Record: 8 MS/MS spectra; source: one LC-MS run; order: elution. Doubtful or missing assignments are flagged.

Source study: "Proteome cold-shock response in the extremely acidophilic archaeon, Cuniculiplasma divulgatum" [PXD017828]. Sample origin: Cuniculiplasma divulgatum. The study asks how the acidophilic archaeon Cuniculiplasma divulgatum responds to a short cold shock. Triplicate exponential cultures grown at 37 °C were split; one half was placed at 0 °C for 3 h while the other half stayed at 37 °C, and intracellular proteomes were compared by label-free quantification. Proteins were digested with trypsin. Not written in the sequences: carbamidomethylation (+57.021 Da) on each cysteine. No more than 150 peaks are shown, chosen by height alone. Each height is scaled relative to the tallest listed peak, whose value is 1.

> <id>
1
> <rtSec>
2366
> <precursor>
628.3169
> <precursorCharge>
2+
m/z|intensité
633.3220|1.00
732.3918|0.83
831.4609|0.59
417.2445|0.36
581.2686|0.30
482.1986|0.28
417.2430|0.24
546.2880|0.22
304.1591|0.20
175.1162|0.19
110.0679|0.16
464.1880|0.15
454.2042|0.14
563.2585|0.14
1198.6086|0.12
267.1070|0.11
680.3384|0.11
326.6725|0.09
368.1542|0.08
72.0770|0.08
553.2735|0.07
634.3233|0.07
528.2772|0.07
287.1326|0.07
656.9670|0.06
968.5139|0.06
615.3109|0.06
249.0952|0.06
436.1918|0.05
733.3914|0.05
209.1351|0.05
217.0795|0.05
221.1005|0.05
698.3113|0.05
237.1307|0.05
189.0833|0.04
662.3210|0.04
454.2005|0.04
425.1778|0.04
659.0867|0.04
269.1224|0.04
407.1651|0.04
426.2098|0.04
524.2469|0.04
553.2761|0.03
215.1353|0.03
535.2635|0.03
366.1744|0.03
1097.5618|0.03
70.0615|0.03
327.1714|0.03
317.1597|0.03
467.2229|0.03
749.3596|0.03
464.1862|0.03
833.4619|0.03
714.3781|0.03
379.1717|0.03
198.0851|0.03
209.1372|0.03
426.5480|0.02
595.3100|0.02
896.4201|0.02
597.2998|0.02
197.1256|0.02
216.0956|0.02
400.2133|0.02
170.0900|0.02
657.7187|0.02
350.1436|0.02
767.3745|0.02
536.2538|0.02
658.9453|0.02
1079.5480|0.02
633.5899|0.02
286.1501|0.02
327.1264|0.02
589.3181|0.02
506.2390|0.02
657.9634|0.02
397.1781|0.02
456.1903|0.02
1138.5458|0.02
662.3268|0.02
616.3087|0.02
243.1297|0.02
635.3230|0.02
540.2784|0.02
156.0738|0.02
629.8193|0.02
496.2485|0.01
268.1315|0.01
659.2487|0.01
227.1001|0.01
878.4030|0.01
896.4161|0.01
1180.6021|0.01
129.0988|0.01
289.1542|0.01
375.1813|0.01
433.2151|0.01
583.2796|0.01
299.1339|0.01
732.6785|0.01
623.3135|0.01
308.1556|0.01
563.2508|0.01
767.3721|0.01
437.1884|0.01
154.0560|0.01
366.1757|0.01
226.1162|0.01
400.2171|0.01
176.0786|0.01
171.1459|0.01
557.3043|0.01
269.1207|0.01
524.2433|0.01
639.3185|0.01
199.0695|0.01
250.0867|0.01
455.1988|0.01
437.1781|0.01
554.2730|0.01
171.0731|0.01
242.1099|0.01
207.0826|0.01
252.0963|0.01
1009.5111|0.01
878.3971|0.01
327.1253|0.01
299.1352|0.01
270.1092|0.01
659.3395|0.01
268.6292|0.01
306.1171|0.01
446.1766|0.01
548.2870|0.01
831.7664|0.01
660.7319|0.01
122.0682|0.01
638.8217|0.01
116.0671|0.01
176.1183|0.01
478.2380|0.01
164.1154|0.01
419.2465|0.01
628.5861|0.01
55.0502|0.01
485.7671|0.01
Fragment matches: 633.3220 y5, 732.3918 y6, 831.4609 y7, 417.2445 y3, 546.2880 y4, 304.1591 y2, 175.1162 y1, 1198.6086 y10, 267.1070 internal EH, 368.1542 internal TEH, 634.3233 y5 isotope, 528.2772 y4-H2O, 287.1326 y2-NH3, 968.5139 y8, 615.3109 y5-H2O, 733.3914 y6 isotope, 425.1778 b4, 407.1651 b4-H2O, 524.2469 b5, 1097.5618 y9, 317.1597 y5 2+, 467.2229 internal TEHV, 714.3781 y6-H2O, 400.2133 y3-NH3, 350.1436 internal TEH-H2O, 1079.5480 y9-H2O, 286.1501 y2-H2O, 506.2390 b5-H2O, 616.3087 y5-H2O isotope, 635.3230 y5 2nd isotope, 540.2784 y9-H2O 2+, 496.2485 a5, 1180.6021 y10-H2O, 623.3135 b6, 308.1556 y5-H2O 2+, 366.1757 internal EHV, 270.1092 b3-H2O, 176.1183 y1 isotope
ID: GTEHVVSEIER [near certain, 99%]

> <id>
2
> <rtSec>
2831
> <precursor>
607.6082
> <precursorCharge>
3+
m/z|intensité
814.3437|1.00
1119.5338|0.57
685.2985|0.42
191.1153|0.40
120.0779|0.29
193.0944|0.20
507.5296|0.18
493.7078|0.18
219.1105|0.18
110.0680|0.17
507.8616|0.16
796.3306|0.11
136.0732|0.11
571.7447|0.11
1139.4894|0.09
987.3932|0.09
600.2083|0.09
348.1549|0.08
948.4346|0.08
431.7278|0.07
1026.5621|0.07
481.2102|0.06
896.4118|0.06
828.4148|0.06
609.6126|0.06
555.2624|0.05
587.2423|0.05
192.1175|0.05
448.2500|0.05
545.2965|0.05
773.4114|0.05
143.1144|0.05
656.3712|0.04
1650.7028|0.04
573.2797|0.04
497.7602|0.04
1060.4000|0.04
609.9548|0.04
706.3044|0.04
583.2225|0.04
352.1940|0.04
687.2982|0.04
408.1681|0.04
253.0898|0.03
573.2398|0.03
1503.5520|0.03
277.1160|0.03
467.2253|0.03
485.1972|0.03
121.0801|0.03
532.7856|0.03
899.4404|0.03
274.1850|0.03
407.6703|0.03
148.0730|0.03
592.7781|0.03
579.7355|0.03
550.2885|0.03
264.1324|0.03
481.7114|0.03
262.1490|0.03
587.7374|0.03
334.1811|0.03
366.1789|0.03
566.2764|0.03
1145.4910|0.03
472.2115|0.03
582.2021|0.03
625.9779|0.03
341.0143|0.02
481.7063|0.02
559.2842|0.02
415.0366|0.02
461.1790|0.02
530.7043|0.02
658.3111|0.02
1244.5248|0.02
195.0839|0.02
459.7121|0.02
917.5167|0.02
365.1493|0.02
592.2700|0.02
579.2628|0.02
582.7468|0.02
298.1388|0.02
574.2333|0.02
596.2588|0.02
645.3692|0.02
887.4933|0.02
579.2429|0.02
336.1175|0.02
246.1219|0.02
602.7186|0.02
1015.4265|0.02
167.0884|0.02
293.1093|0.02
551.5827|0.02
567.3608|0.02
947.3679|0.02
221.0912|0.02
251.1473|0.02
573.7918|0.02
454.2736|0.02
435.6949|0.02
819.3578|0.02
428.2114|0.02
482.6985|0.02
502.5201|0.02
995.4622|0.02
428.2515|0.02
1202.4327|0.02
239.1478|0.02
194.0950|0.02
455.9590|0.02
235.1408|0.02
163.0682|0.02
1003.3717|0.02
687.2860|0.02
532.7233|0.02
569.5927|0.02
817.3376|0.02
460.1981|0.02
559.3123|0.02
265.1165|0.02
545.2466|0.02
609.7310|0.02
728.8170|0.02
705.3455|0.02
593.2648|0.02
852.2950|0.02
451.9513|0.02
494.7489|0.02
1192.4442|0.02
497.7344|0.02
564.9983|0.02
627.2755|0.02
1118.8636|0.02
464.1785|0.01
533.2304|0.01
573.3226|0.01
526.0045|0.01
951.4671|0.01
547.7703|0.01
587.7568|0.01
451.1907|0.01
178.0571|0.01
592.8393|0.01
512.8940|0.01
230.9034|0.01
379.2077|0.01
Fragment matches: no assignments
ID: no confident match

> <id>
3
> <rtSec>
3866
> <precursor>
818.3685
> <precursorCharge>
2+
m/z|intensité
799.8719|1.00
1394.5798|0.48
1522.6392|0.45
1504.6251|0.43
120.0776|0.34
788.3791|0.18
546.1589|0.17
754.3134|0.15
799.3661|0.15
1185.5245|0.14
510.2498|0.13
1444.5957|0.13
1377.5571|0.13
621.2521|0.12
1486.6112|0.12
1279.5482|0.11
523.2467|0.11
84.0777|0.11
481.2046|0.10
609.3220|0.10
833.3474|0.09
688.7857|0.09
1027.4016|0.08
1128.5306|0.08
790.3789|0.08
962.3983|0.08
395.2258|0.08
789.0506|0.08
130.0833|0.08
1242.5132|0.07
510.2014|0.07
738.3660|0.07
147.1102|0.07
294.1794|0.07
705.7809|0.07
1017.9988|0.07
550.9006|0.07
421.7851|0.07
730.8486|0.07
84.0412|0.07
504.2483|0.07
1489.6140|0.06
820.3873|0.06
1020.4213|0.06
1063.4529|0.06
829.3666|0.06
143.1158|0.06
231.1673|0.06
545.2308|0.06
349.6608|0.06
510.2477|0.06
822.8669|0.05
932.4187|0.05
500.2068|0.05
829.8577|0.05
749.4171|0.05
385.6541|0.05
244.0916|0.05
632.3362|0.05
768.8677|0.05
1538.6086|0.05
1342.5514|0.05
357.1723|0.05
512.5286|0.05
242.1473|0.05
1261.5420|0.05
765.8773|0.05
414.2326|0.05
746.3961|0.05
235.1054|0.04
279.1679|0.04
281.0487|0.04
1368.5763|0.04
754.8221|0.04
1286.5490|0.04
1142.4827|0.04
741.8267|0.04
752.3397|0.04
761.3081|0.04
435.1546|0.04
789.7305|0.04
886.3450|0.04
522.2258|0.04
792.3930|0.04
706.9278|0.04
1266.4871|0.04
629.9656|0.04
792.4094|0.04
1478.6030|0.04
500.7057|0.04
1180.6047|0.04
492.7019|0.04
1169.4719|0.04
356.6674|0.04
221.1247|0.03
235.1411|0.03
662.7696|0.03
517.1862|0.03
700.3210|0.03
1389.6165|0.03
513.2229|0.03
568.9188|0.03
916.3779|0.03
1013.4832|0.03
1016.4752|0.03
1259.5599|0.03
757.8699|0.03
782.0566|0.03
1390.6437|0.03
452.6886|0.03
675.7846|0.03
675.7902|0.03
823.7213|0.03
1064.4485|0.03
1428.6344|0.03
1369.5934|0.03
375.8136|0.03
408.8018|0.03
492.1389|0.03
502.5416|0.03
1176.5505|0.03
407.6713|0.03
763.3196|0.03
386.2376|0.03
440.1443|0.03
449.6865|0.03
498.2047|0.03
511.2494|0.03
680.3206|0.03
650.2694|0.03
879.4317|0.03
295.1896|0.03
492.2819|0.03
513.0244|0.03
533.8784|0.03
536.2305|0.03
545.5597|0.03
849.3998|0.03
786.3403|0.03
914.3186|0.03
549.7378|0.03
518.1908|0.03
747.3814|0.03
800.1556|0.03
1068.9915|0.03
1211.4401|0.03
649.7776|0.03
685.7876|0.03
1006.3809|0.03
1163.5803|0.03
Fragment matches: 1394.5798 y11, 1522.6392 y12, 1504.6251 y12-H2O, 120.0776 imm. F, 510.2498 y4, 1377.5571 y11-NH3, 1279.5482 y10, 609.3220 y5, 688.7857 y11-H2O 2+, 1027.4016 b8, 395.2258 y3, 130.0833 y1-NH3, 510.2014 y8 2+, 738.3660 y6, 147.1102 y1, 294.1794 y2, 504.2483 b4, 1489.6140 b12, 1342.5514 b11, 357.1723 b3, 242.1473 b2, 1261.5420 y10-H2O, 511.2494 y4 isotope, 849.3998 y7-NH3
ID: IQDFLDQEVDTFK and a potassium ion in place of a proton (+37.956 Da), position not fixed by the fragments [very likely, 90%]

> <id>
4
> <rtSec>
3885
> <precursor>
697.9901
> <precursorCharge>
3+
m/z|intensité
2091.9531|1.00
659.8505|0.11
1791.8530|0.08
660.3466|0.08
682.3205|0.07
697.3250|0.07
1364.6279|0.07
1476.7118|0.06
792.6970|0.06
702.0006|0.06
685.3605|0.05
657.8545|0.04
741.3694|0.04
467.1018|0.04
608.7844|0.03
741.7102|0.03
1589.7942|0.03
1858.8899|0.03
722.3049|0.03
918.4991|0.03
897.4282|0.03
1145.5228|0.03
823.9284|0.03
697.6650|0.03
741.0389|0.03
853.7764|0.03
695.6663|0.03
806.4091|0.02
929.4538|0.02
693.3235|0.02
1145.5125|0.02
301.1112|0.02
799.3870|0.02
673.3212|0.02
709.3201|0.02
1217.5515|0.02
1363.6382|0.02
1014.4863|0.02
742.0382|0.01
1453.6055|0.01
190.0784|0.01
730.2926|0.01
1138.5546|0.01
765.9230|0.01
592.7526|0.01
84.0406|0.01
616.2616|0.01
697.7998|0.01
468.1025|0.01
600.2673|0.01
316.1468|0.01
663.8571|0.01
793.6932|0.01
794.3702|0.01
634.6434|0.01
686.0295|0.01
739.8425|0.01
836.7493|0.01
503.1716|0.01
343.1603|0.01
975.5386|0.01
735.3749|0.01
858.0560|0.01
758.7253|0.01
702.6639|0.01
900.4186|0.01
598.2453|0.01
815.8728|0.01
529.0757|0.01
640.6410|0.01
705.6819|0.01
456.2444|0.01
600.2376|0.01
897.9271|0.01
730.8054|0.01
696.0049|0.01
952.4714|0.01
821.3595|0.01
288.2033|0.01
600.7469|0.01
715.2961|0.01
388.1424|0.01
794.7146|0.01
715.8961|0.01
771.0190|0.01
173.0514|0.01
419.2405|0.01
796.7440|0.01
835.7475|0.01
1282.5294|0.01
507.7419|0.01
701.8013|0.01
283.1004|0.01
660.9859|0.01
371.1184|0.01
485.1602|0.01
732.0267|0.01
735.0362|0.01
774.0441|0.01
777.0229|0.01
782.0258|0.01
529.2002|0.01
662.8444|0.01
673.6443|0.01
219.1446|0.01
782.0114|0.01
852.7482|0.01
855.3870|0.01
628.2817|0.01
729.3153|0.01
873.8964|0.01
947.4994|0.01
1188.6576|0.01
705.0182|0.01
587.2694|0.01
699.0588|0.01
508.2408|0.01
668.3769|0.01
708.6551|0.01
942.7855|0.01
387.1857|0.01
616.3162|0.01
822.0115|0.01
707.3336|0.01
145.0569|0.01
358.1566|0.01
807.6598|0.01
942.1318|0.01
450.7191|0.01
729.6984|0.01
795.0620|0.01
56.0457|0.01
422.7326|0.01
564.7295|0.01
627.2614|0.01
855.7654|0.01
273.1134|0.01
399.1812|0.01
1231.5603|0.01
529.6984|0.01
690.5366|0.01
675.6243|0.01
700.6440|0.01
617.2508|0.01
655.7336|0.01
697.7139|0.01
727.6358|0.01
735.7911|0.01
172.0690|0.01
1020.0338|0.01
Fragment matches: 2091.9531 precursor, 1791.8530 y16, 682.3205 y12 2+, 1476.7118 y13, 608.7844 y11 2+, 1589.7942 y14, 929.4538 b9-H2O, 1145.5125 y10, 301.1112 b3, 799.3870 y7, 673.3212 y12-H2O 2+, 1363.6382 y12, 1014.4863 y9, 616.2616 b6, 600.2673 y11-NH3 2+, 503.1716 b5, 900.4186 y8, 598.2453 b6-H2O, 640.6410 y17 3+, 388.1424 b4, 419.2405 y3, 507.7419 y9 2+, 283.1004 b3-H2O, 371.1184 b4-NH3, 485.1602 b5-H2O, 508.2408 y9 2+ isotope, 450.7191 y8 2+
ID: N(+0.98)GQSDLLFAMNTGHGEFPR [very likely, 90%]; else NGQ(+0.98)SDLLFAMNTGHGEFPR [long shot, 5%]
The doubt is over which residue is modified.

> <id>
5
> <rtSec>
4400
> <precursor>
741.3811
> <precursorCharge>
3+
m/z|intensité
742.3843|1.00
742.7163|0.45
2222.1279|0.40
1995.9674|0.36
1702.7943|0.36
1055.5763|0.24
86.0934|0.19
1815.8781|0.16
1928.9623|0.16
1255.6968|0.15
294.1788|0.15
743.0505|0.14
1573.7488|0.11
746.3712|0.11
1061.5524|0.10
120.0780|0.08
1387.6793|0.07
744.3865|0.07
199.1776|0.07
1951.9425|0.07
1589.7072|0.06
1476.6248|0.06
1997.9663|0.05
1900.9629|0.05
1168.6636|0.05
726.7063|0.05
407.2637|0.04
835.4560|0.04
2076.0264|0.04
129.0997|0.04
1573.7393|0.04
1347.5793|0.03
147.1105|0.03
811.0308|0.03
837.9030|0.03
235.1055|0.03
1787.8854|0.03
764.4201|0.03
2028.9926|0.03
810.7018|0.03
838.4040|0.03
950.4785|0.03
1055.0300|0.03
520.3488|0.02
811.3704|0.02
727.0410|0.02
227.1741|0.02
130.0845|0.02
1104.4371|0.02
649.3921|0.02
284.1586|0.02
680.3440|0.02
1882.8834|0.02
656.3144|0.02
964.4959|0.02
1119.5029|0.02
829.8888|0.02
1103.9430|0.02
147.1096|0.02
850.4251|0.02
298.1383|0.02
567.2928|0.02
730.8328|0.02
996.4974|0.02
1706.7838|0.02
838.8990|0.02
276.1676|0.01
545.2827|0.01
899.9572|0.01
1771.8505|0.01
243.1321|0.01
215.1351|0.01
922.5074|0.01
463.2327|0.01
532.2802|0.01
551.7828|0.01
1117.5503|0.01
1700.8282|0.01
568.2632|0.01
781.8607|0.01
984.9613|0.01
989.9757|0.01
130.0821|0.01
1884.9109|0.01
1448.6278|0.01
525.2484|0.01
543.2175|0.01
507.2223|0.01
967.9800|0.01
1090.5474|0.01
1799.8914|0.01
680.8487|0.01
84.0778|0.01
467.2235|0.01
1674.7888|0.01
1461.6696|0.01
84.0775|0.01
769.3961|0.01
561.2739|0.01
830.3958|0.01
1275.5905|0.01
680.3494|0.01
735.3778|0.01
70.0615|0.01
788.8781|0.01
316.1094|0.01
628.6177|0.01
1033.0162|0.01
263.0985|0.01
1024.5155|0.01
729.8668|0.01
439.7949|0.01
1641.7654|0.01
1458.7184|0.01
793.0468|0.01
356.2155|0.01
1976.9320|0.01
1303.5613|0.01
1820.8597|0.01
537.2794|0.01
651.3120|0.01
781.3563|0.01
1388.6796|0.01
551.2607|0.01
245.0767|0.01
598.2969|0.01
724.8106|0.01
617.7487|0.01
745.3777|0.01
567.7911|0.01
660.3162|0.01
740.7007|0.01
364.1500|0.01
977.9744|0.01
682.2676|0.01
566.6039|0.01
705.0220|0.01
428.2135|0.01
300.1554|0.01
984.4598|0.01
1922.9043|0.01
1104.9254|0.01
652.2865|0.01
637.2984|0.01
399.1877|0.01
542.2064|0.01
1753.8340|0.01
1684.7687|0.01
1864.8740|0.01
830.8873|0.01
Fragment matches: no assignments
ID: no confident match

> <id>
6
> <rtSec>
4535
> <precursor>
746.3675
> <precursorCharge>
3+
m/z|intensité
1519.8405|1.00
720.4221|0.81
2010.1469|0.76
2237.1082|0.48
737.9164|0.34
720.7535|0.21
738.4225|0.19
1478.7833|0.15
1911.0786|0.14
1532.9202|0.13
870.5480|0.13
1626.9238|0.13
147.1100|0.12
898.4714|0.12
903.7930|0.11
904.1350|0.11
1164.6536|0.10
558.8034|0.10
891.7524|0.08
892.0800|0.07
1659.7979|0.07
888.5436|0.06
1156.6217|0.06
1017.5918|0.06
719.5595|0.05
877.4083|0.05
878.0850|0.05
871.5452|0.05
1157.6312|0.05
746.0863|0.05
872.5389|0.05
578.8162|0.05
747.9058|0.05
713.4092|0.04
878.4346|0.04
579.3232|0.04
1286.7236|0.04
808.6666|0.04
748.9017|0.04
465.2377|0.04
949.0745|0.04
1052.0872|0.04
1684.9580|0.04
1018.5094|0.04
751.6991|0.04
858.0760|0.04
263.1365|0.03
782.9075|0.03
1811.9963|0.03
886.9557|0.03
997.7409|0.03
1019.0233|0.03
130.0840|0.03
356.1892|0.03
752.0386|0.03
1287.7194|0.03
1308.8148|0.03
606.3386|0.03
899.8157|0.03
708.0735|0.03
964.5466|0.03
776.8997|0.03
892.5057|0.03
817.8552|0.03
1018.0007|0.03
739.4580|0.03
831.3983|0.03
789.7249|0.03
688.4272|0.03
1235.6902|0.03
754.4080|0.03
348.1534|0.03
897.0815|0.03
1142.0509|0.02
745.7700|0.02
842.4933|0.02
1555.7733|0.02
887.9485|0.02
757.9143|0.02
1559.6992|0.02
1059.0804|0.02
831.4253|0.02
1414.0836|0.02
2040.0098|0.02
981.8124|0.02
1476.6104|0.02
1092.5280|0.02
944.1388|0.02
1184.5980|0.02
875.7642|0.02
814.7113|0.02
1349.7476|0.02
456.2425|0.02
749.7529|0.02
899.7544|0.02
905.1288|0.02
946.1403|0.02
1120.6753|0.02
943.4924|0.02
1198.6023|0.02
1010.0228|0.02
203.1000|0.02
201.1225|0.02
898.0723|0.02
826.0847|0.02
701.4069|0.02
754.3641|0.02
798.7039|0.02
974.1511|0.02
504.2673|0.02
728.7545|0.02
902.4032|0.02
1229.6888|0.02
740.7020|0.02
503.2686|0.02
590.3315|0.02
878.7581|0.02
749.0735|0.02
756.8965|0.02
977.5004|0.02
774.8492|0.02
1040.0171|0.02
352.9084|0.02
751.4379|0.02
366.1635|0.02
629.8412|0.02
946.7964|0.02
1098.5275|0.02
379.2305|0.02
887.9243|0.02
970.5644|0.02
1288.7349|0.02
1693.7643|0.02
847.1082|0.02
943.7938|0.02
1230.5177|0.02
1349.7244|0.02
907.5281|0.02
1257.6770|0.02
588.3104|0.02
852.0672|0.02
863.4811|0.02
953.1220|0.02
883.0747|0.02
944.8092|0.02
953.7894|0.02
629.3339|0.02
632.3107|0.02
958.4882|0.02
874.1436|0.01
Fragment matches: no assignments
ID: none found

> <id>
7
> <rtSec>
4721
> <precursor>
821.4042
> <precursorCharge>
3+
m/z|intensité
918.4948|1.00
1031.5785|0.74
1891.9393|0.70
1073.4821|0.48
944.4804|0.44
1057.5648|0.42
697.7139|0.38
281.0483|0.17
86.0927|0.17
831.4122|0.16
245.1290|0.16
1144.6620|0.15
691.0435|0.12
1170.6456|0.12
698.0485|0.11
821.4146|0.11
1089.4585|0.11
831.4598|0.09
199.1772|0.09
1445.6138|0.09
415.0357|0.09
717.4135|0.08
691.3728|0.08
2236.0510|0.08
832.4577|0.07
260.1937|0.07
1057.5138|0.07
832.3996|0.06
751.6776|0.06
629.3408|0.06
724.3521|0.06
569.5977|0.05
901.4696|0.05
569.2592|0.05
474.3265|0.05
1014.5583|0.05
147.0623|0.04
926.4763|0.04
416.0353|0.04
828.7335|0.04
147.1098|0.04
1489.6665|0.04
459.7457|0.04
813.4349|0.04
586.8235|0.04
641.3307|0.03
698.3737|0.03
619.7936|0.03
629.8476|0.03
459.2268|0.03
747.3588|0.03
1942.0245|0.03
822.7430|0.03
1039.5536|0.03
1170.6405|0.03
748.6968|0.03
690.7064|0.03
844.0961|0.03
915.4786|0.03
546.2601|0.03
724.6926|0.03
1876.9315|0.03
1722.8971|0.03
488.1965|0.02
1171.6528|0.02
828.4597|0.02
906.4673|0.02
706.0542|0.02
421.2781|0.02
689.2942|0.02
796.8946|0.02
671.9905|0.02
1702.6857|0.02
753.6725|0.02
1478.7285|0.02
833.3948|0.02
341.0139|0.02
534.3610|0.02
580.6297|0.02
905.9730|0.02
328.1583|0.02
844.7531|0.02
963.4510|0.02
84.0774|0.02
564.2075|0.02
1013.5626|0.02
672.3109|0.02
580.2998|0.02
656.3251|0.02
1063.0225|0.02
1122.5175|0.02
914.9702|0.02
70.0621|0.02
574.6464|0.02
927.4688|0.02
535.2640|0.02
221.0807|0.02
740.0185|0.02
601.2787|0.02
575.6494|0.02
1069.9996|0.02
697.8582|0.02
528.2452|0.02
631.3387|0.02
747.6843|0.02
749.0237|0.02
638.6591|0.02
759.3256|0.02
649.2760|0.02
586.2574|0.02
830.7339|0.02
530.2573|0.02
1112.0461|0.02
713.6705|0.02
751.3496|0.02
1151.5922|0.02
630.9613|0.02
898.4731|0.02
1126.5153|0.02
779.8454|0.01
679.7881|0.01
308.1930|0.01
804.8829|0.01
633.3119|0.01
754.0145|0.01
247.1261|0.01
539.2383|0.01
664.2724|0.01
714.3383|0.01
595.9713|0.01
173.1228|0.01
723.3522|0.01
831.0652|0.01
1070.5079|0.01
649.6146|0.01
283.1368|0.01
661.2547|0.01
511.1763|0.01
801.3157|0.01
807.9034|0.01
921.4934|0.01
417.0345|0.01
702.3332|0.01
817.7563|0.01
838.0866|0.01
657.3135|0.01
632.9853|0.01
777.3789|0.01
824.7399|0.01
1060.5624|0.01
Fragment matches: 821.4146 precursor 3+, 199.1772 a2, 2236.0510 y19, 1014.5583 b9, 421.2781 b4, 1702.6857 y14, 534.3610 b5, 963.4510 y8, 1069.9996 y18 2+, 713.6705 y18 3+, 1070.5079 y18 2+ isotope, 801.3157 y13 2+, 777.3789 y6
ID: LIPPLIITDEQIDEGVECLEK with a calcium ion in place of two protons (+37.947 Da); the site is not settled [long shot, 30%]

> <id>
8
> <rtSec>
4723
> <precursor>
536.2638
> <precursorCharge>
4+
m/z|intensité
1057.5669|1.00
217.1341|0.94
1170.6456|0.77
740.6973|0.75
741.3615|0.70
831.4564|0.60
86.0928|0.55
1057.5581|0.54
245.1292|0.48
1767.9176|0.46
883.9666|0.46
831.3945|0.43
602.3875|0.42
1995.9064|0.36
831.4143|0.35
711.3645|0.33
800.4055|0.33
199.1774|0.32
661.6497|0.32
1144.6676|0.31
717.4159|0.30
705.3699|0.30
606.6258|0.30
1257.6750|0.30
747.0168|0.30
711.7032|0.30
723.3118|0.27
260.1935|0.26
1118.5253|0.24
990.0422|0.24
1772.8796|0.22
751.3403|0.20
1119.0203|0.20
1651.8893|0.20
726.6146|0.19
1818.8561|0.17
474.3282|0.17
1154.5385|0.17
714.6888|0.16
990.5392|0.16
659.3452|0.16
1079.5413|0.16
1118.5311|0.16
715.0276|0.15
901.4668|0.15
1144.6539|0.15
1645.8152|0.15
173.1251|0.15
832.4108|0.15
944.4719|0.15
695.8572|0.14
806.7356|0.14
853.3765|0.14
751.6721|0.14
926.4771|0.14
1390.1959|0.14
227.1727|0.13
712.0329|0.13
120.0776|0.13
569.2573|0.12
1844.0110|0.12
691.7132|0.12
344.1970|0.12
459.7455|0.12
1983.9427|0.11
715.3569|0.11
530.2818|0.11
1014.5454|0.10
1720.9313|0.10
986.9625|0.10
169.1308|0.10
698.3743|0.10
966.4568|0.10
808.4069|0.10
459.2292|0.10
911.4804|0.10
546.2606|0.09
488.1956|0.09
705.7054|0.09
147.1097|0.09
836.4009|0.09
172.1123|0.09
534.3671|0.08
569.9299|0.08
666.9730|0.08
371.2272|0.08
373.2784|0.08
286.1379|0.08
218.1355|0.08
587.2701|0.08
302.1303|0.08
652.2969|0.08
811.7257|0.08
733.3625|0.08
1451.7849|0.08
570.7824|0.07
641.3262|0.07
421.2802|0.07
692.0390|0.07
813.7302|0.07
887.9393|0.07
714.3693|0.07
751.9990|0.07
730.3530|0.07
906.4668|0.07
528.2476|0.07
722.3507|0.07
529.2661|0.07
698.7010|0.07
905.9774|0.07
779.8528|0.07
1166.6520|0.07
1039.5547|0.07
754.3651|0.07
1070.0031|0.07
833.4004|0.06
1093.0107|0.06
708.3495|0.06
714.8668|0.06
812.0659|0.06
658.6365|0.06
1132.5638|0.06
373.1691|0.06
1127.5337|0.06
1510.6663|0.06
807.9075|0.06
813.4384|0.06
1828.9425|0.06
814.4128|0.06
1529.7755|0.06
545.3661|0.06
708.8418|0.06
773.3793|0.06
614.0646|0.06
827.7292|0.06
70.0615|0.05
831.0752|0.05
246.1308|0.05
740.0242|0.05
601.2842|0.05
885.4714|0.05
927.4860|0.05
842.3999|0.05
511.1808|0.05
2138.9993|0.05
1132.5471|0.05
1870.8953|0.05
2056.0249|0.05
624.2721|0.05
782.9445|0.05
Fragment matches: no assignments
ID: unidentified